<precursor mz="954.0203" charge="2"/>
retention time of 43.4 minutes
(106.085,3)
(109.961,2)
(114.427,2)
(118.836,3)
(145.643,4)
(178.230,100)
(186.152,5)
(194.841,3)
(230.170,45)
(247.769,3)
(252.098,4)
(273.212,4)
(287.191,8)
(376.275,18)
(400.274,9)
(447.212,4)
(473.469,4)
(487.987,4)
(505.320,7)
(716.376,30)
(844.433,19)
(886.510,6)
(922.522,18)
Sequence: (tmt)-GLNSDQLNM(ox)LAEK(tmt)
Certainty: 99%
PTMs: a TMT 6/10/11-plex tag on the N-terminus, oxidation on M9 and a TMT 6/10/11-plex tag on K13
Calculated monoisotopic mass: 1906.0236 Da
Mass error: +1.3 ppm
Order taken from the database: N3-D5, L7-A11
What each peak is: 230.170 tag ion, 287.191 b1+, 376.275 y1+, 400.274 b2+, 505.320 y2+, 716.376 b5+, 844.433 b6+

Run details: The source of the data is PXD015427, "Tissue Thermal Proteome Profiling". The sample originates from Rattus norvegicus. The digestion used trypsin. Instrument: Q Exactive; fragmentation: HCD.